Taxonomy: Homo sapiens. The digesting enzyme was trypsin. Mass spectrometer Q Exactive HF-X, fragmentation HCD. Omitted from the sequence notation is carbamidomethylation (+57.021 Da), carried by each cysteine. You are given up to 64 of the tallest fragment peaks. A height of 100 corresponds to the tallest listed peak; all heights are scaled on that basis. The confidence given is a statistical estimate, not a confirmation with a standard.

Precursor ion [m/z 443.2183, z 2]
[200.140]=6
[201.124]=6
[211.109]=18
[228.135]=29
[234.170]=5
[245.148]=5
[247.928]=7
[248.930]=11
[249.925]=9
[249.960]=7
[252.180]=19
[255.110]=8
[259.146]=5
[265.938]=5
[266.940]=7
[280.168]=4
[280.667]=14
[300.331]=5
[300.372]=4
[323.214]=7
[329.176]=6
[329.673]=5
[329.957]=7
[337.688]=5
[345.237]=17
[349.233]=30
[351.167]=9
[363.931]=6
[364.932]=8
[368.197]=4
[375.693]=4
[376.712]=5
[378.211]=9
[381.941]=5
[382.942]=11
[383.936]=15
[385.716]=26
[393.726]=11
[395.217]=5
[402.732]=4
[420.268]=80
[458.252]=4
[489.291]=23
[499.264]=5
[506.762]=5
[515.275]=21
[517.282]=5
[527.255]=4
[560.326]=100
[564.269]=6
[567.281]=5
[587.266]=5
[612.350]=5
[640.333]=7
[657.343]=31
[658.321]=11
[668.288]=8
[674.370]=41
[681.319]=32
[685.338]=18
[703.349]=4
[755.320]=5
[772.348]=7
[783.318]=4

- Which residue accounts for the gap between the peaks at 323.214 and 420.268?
  The peaks are 97.054 apart, matching proline (P) with residue mass 97.053.

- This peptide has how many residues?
  8 residues long.

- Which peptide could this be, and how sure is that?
  #1 LNAS(+79.97)PAAR(+6.02) - 0.99

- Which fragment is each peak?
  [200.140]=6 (a2)
[201.124]=6 (unassigned)
[211.109]=18 (b2-17)
[228.135]=29 (b2)
[234.170]=5 (unassigned)
[245.148]=5 (y5-98^2+)
[247.928]=7 (unassigned)
[248.930]=11 (unassigned)
[249.925]=9 (unassigned)
[249.960]=7 (unassigned)
[252.180]=19 (y2)
[255.110]=8 (unassigned)
[259.146]=5 (unassigned)
[265.938]=5 (unassigned)
[266.940]=7 (unassigned)
[280.168]=4 (unassigned)
[280.667]=14 (y6-98^2+)
[300.331]=5 (unassigned)
[300.372]=4 (unassigned)
[323.214]=7 (y3)
[329.176]=6 (unassigned)
[329.673]=5 (unassigned)
[329.957]=7 (unassigned)
[337.688]=5 (y7-98^2+)
[345.237]=17 (unassigned)
[349.233]=30 (unassigned)
[351.167]=9 (unassigned)
[363.931]=6 (unassigned)
[364.932]=8 (unassigned)
[368.197]=4 (b4-98)
[375.693]=4 (unassigned)
[376.712]=5 (unassigned)
[378.211]=9 (unassigned)
[381.941]=5 (unassigned)
[382.942]=11 (unassigned)
[383.936]=15 (unassigned)
[385.716]=26 (unassigned)
[393.726]=11 (unassigned)
[395.217]=5 (unassigned)
[402.732]=4 (unassigned)
[420.268]=80 (y4)
[458.252]=4 (unassigned)
[489.291]=23 (y5-98)
[499.264]=5 (unassigned)
[506.762]=5 (unassigned)
[515.275]=21 (unassigned)
[517.282]=5 (unassigned)
[527.255]=4 (unassigned)
[560.326]=100 (y6-98)
[564.269]=6 (unassigned)
[567.281]=5 (unassigned)
[587.266]=5 (y5)
[612.350]=5 (unassigned)
[640.333]=7 (unassigned)
[657.343]=31 (unassigned)
[658.321]=11 (unassigned)
[668.288]=8 (unassigned)
[674.370]=41 (y7-98)
[681.319]=32 (unassigned)
[685.338]=18 (unassigned)
[703.349]=4 (unassigned)
[755.320]=5 (y7-17)
[772.348]=7 (y7)
[783.318]=4 (unassigned)

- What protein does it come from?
  Transcription factor 20 (TCF20, Q9UGU0), residues 571 to 578.

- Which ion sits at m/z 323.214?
  What appears at m/z 323.214 is y3, namely the last 3 residues (AAR), charge 1+.

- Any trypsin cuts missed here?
  There are none.

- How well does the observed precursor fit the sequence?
  The theoretical value, m/z 443.2179, yields a relative error of +0.9 ppm.